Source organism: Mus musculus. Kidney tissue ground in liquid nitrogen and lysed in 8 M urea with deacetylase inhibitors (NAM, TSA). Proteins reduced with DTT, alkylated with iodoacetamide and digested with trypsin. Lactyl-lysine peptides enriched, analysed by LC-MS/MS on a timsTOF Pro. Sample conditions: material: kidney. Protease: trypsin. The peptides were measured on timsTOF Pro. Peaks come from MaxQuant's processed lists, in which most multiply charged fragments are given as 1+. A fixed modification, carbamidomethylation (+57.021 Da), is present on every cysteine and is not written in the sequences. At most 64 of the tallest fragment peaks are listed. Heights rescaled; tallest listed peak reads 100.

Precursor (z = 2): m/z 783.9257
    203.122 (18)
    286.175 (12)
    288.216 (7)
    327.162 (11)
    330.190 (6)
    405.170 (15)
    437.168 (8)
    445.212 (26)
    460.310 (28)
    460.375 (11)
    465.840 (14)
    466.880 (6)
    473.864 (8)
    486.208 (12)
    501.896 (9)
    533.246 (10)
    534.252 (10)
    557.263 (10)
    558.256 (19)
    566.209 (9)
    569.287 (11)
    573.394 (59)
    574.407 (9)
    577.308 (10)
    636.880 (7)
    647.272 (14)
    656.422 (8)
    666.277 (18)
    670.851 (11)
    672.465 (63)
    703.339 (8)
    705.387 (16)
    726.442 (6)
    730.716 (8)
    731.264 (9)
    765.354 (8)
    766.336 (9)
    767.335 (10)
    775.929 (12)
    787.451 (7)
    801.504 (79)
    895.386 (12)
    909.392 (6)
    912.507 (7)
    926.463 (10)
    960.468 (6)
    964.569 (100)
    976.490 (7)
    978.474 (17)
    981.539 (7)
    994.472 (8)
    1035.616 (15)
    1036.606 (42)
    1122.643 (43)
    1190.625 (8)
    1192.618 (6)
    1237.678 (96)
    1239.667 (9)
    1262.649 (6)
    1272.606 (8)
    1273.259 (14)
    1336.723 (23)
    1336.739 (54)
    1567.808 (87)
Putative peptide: MVVDSAYEVIK[Lactyl]LK
Assignment confidence: possible
Alternative assignments: MVVDSAYEVIKLK[Lactyl] - unlikely
Localization is not certain.
Fragment ions for the first candidate: 203.122 (a2), 330.190 (b3), 437.168 (int. DSAY), 445.212 (b4), 460.310 (y3), 573.394 (y4), 672.465 (y5), 766.336 (b7), 801.504 (y6), 895.386 (b8), 964.569 (y7), 994.472 (b9), 1035.616 (y8), 1122.643 (y9), 1237.678 (y10), 1336.739 (y11)